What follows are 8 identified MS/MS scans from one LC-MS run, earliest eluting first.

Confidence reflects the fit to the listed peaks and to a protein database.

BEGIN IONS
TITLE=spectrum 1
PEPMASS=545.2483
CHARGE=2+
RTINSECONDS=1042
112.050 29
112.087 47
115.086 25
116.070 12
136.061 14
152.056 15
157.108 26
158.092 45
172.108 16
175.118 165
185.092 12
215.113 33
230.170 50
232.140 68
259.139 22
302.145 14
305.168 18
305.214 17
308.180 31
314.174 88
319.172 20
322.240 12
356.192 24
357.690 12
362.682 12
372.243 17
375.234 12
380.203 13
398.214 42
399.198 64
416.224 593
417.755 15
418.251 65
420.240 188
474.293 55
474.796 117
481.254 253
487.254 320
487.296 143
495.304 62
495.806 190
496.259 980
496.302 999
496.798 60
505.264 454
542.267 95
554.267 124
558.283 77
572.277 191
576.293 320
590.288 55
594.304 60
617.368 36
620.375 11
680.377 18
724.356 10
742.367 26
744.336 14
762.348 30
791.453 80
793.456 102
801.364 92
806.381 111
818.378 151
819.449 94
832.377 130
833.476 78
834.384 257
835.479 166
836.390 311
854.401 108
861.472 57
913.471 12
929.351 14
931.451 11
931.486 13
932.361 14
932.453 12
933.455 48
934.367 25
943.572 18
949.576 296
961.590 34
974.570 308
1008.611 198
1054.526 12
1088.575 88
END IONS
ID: (tmtpro)-DSS(ph)PSGR [good] or (tmtpro)-DS(ph)SPSGR [speculative]
Monoisotopic mass: 1088.4824 Da
Bonds covered: 5 of 6
Fragment assignments (first sequence): 496.259 (parent-H3PO4++), 416.224 (y4), 576.293 (b3-H3PO4), 572.277 (y6-H3PO4), 420.240 (b1), 175.118 (y1), 232.140 (y2), 399.198 (y4-NH3), 112.087 (Imm-R-NH3), 158.092 (y1-NH3), 398.214 (y4-H2O), 215.113 (y2-NH3), 157.108 (y1-H2O), 319.172 (y3), 305.214 (tag ion), 302.145 (y3-NH3)

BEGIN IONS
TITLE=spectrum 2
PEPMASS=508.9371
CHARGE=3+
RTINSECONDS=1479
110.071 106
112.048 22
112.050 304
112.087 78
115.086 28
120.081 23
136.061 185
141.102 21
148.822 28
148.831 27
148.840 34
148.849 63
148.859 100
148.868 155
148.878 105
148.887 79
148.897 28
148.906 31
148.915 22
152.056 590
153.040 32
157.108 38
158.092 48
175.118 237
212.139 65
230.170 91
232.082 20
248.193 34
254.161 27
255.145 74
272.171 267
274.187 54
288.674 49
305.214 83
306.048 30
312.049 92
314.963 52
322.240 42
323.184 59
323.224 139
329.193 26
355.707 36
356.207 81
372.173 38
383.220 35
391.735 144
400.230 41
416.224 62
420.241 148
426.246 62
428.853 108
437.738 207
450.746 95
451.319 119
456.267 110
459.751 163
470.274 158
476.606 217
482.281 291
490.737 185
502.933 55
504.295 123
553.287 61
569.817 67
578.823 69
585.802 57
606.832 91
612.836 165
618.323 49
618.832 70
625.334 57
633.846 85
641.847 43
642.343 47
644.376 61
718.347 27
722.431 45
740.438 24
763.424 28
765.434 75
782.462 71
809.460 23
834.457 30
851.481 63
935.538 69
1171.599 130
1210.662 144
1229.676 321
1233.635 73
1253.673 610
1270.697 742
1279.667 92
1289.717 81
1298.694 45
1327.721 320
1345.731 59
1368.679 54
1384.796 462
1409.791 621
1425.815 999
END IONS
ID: (tmtpro)-DRS(ph)PIRGSPR [good]
Monoisotopic mass: 1523.7894 Da
Bonds covered: 6 of 9
Fragment assignments: 272.171 (y2), 175.118 (y1), 420.241 (b1), 391.735 (y7++), 504.295 (y9-H3PO4++), 305.214 (tag ion), 112.087 (Imm-R-NH3), 765.434 (y7-NH3), 255.145 (y2-NH3), 782.462 (y7), 851.481 (y8-H3PO4), 426.246 (y8-H3PO4++), 416.224 (y4), 553.287 (y9++), 323.184 (b3-H3PO4++), 502.933 (parent-H2O+++), 288.674 (b2++), 158.092 (y1-NH3), 157.108 (y1-H2O), 372.173 (b3++), 383.220 (y7-NH3++), 254.161 (y2-H2O)

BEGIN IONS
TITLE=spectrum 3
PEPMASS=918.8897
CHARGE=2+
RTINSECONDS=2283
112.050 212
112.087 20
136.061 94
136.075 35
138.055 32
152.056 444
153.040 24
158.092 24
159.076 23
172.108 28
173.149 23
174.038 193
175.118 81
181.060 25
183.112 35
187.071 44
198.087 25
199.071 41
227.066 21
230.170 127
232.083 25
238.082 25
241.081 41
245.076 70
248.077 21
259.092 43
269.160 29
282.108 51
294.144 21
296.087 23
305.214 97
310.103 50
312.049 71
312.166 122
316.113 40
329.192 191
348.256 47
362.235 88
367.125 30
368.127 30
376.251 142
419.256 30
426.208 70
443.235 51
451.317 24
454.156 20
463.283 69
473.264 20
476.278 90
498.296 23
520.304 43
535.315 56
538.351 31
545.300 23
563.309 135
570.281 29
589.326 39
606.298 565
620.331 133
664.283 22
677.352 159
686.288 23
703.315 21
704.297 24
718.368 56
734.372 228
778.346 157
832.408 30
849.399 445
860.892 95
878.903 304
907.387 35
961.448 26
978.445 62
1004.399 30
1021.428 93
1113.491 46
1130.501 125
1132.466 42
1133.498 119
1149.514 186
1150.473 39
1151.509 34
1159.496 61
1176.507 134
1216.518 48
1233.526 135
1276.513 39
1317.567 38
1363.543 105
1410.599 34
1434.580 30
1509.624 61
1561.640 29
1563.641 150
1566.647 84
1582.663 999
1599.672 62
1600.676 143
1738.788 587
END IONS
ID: (tmtpro)-ASGS(ph)ENEGDYNPGR [firm]
Monoisotopic mass: 1835.7648 Da
Bonds covered: 11 of 13
Fragment assignments: 606.298 (y5), 329.192 (y3), 778.346 (y7), 376.251 (b1), 312.166 (y3-NH3), 1133.498 (b9-H3PO4), 1363.543 (y13-H3PO4), 305.214 (tag ion), 1021.428 (y9), 175.118 (y1), 426.208 (y4-NH3), 463.283 (b2), 718.368 (b5-H3PO4), 443.235 (y4), 348.256 (a1), 520.304 (b3), 1132.466 (y10-H2O), 1276.513 (y12-H3PO4), 1150.473 (y10), 589.326 (b4-H3PO4), 907.387 (y8), 136.075 (Imm-Y), 1410.599 (b11-H3PO4), 832.408 (b6-H3PO4), 1004.399 (y9-NH3), 961.448 (b7-H3PO4), 704.297 (y6-NH3), 158.092 (y1-NH3), 703.315 (y6-H2O), 112.087 (Imm-R-NH3)

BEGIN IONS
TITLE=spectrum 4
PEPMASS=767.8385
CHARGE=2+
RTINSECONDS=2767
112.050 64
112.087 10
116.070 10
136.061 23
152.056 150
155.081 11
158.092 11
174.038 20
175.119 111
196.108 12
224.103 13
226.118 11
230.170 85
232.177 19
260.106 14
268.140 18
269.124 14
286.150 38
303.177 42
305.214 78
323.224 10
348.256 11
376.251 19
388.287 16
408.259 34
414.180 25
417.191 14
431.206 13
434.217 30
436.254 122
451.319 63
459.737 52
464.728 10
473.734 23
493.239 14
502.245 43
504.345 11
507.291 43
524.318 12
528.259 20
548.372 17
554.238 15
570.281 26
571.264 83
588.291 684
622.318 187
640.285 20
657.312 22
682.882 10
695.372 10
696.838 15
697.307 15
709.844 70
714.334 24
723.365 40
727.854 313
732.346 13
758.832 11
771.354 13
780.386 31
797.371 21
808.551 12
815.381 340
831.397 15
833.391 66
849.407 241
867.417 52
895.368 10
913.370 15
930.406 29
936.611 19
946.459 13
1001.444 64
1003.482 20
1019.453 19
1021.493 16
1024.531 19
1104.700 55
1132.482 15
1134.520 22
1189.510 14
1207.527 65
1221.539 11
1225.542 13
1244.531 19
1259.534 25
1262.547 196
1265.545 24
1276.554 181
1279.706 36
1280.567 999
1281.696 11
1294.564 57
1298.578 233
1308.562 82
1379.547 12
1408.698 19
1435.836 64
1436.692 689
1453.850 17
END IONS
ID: (tmtpro)-MADTGS(ph)PGMQR [firm]
Monoisotopic mass: 1533.6642 Da
Bonds covered: 9 of 10
Fragment assignments: 588.291 (y5), 815.381 (y8-H3PO4), 849.407 (b6-H3PO4), 622.318 (b3), 436.254 (b1), 175.119 (y1), 571.264 (y5-NH3), 305.214 (tag ion), 1001.444 (y10-H3PO4), 507.291 (b2), 303.177 (y2), 723.365 (b4), 286.150 (y2-NH3), 408.259 (a1), 780.386 (b5), 434.217 (y3), 930.406 (y9-H3PO4), 414.180 (internal-PGMQ), 714.334 (y7-H3PO4), 1134.520 (b9-H3PO4), 657.312 (y6-H3PO4), 1003.482 (b8-H3PO4), 417.191 (y3-NH3), 946.459 (b7-H3PO4), 158.092 (y1-NH3), 758.832 (parent-H2O++), 695.372 (a4), 112.087 (Imm-R-NH3)

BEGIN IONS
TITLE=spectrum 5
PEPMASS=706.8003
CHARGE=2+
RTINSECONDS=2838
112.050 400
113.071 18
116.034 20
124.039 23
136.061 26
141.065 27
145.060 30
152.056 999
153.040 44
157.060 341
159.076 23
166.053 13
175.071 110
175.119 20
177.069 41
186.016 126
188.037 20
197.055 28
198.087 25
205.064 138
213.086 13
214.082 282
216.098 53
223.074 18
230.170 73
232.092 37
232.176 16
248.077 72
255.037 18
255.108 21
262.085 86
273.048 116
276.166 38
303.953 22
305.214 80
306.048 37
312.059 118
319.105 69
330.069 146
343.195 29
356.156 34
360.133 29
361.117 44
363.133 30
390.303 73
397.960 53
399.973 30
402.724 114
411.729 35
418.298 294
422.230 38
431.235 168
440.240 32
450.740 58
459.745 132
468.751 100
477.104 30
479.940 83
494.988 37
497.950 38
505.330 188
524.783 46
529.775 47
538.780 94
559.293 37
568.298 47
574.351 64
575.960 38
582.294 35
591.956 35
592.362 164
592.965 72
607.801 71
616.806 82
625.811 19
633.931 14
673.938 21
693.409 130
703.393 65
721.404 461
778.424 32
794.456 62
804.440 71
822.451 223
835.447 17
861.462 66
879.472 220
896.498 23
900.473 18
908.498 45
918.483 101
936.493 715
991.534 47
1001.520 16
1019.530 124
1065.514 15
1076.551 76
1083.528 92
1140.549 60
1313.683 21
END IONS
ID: (tmtpro)-LSSETGGM(ox)GSS(ph) [good] or (tmtpro)-LSSETGGM(ox)GS(ph)S [speculative]
Monoisotopic mass: 1411.5863 Da
Bonds covered: 10 of 10
Fragment assignments (first sequence): 936.493 (b7), 721.404 (b4), 418.298 (b1), 822.451 (b5), 879.472 (b6), 505.330 (b2), 592.362 (b3), 330.069 (y3), 693.409 (a4), 186.016 (y1), 1019.530 (b8-CH4SO), 312.059 (y3-H2O), 273.048 (y2), 175.071 (y2-H3PO4), 918.483 (b7-H2O), 1083.528 (b8), 262.085 (internal-GGM(ox)), 305.214 (tag ion), 1076.551 (b9-CH4SO), 390.303 (a1), 804.440 (b5-H2O), 319.105 (internal-GGM(ox)G), 861.462 (b6-H2O), 703.393 (b4-H2O), 574.351 (b3-H2O), 794.456 (a5), 1140.549 (b9), 216.098 (internal-TGG), 908.498 (a7), 232.092 (y3-H3PO4), 477.104 (y4), 363.133 (internal-TGGM(ox)), 198.087 (internal-TGG-H2O), 255.037 (y2-H2O), 1065.514 (b8-H2O)

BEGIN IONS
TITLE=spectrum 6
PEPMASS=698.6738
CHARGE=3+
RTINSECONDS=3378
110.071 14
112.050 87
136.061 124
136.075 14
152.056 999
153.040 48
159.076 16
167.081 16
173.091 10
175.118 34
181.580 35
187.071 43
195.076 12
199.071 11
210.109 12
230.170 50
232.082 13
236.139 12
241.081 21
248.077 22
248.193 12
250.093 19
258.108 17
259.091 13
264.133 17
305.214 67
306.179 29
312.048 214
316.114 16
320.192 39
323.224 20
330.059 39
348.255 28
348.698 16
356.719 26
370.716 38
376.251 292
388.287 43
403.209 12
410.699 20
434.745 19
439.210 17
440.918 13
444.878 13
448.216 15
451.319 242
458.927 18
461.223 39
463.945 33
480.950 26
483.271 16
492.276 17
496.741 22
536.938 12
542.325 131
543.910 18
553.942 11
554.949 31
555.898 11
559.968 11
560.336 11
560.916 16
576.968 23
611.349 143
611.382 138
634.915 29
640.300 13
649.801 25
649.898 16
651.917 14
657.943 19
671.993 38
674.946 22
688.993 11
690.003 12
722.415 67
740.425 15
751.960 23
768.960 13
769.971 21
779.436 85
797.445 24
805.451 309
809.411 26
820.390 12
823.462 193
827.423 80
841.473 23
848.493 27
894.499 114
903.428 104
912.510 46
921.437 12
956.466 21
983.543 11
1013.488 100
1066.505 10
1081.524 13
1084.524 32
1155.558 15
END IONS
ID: (tmtpro)-APS(ph)PTTAAGEESC(cam)K(tmtpro) [firm]
Monoisotopic mass: 2092.9997 Da
Bonds covered: 9 of 13
Fragment assignments: 376.251 (b1), 451.319 (y1), 611.349 (y2), 542.325 (b3-H3PO4), 1013.488 (y6), 827.423 (y4), 305.214 (tag ion), 912.510 (b7-H3PO4), 1084.524 (y7), 306.179 (y2++), 348.255 (a1), 809.411 (y4-H2O), 841.473 (b6-H3PO4), 956.466 (y5), 258.108 (internal-AGE), 316.114 (internal-GEE), 740.425 (b5-H3PO4), 1155.558 (y8), 640.300 (b3), 1081.524 (b8), 820.390 (b5-H2O), 921.437 (b6-H2O), 983.543 (b8-H3PO4), 1066.505 (y7-H2O)

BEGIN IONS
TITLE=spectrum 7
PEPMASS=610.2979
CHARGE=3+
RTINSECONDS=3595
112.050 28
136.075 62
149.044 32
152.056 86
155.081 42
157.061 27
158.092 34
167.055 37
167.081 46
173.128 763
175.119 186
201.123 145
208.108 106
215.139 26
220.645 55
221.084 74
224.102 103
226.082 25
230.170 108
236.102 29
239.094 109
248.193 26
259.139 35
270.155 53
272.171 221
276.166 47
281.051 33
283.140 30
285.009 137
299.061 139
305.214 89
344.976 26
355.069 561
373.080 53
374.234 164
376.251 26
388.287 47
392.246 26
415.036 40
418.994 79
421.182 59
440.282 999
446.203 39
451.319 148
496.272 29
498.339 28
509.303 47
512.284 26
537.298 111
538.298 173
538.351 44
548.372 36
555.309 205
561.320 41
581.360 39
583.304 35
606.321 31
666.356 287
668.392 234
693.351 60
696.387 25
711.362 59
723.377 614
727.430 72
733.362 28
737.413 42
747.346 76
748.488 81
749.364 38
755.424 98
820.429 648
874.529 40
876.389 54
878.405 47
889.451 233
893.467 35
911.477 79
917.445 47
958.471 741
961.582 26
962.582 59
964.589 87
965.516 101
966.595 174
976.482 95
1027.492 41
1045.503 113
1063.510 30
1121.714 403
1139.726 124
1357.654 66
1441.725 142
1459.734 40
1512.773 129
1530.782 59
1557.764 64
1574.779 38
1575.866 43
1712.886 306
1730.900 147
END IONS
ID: (tmtpro)-SLYSSS(ph)PGGAYVTR [good] or (tmtpro)-SLYSS(ph)SPGGAYVTR [speculative]
Monoisotopic mass: 1827.8729 Da
Bonds covered: 9 of 13
Fragment assignments (first sequence): 820.429 (y8), 723.377 (y7), 666.356 (y6), 668.392 (b3), 889.451 (y9-H3PO4), 175.119 (y1), 538.298 (y4), 755.424 (b4), 976.482 (y10-H3PO4), 305.214 (tag ion), 911.477 (b6-H3PO4), 727.430 (a4), 136.075 (Imm-Y), 276.166 (y2), 737.413 (b4-H2O), 446.203 (internal-PGGAY), 259.139 (y2-NH3), 158.092 (y1-NH3), 283.140 (internal-PGGA), 1063.510 (y11-H3PO4), 392.246 (b1)

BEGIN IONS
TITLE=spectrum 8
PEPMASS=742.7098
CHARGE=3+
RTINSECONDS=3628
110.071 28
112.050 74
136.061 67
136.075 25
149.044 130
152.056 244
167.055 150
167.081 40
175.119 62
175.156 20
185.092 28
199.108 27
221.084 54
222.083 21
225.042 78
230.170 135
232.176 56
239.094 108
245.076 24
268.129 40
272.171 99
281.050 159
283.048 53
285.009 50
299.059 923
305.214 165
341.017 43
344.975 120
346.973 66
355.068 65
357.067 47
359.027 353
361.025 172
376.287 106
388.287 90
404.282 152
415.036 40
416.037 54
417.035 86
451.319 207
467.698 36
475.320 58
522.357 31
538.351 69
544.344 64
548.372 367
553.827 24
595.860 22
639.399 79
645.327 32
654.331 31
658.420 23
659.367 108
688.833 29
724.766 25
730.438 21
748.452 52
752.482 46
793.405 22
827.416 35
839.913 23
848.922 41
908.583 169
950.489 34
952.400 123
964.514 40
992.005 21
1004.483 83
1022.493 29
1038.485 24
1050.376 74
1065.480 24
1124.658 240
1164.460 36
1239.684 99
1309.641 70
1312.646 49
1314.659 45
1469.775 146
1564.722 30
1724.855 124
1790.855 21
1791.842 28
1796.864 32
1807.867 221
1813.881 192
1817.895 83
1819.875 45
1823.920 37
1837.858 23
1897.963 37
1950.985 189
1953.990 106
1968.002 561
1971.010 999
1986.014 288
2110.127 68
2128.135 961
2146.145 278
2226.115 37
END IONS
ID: (tmtpro)-VAS(ph)DTEDTDRITSK(tmtpro) [firm]
Monoisotopic mass: 2225.1074 Da
Bonds covered: 10 of 13
Fragment assignments: 1124.658 (y7), 451.319 (y1), 908.583 (y5), 305.214 (tag ion), 404.282 (b1), 1469.775 (y10), 1724.855 (y13-H3PO4), 659.367 (b4-H3PO4), 376.287 (a1), 1239.684 (y8), 1004.483 (b7-H3PO4), 639.399 (y3), 538.351 (y2), 544.344 (b3-H3PO4), 475.320 (b2), 752.482 (y4), 2226.115 (parent), 827.416 (y12-H3PO4++), 688.833 (b10-H3PO4++), 553.827 (y7-H2O++)

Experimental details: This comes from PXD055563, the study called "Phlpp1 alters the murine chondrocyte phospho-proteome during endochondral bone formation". Species of origin: Mus musculus. Recorded for this sample: material: chondrocytes; extract: phosphopeptide enriched (Fe-NTA); fraction: 01. Protease used: trypsin. Tandem mass spectra were obtained on Orbitrap Fusion Lumos.